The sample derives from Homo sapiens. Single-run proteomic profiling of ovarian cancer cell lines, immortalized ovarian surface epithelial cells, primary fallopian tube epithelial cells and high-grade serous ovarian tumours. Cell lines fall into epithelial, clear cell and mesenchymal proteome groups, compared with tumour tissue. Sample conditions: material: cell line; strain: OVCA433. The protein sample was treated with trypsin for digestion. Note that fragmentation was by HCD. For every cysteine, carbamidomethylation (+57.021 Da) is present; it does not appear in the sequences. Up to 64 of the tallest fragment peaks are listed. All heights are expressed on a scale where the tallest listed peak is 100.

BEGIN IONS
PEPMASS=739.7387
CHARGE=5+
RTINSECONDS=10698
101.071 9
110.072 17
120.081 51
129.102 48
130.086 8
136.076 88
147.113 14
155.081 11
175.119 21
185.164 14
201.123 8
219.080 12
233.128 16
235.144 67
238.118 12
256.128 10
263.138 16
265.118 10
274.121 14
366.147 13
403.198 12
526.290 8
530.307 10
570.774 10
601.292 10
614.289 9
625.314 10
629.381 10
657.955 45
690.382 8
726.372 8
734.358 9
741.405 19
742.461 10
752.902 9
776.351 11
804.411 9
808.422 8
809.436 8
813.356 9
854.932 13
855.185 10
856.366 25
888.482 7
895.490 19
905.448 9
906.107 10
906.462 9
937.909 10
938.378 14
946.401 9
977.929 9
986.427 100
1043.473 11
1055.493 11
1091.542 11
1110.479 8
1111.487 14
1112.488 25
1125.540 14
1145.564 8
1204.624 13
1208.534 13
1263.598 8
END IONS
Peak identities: {"175.12": "y1", "813.36": "y6", "1125.54": "y9", "776.35": "y13(2+)", "856.37": "y14(2+)", "937.91": "y15(2+)", "986.43": "y16(2+)", "657.96": "y16(3+)", "263.14": "b2", "1208.53": "b11", "977.93": "y16-NH3(2+)", "235.14": "a2", "155.08": "int PG", "201.12": "int VT", "219.08": "int SM", "238.12": "int TPG-H2O", "256.13": "int TPG", "274.12": "int LC", "403.20": "int PGTF", "101.07": "immonium Q", "110.07": "immonium H", "120.08": "immonium F", "136.08": "immonium Y"}
Best hit: VYGDENSDKVTPGTFIPYCSMAHAQLCFHGHR
Confidence in the match: highly likely
Formula: C161H236N46O49S3
Calculated mass: 3693.6551 Da
Precursor mass error: +0.5 ppm
Share of listed intensity explained: 55%
Backbone bonds with an ion: 9 of 31
Protein: C-Jun-amino-terminal kinase-interacting protein 4 (SPAG9, O60271)
Taxon: Homo sapiens
Observed mass: 3693.657 Da
Residues whose order the peaks leave open: V1-Y2, G3-T11, P12-I16, S20-H23, A24-L26, C27-H31